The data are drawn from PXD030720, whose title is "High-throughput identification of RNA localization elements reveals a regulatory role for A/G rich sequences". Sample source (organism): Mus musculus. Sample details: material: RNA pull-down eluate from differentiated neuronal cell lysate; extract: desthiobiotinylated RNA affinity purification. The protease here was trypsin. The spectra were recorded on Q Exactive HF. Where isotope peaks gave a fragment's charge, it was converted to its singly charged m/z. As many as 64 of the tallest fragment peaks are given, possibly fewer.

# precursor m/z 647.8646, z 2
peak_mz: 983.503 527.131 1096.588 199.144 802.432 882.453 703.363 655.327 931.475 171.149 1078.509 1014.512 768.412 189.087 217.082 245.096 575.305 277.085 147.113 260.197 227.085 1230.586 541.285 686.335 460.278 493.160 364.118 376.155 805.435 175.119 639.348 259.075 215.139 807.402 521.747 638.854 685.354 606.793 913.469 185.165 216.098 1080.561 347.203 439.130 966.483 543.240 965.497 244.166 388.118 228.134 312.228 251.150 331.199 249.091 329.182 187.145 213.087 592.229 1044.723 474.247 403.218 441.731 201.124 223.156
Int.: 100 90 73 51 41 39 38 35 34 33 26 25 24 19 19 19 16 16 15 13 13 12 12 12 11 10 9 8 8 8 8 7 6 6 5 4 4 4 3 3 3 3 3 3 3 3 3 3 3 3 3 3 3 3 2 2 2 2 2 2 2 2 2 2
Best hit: VVITNLNGHTAR, 0.99
Formula: C55H95N19O17; Monoisotopic mass: 1293.7153 Da; Precursor mass error: -0.5 ppm; Bonds covered: 8 of 11; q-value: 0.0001; Precursor neutral mass: 1293.715 Da; Stretches of unproven order: G8-H9, T10-A11
Annotated peaks: 171.149 = a2, 175.119 = y1, 187.145 = IT-CO internal, 199.144 = b2, 215.139 = IT internal, 216.098 = TN internal, 228.134 = NL internal, 312.228 = b3, 329.182 = ITN internal, 347.203 = y3, 441.731 = y8++, 541.285 = y5, 638.854 = prec-H2O++, 639.348 = prec-NH3++, 655.327 = y6, 768.412 = y7, 882.453 = y8, 965.497 = y9-H2O, 966.483 = y9-NH3, 983.503 = y9, 1096.588 = y10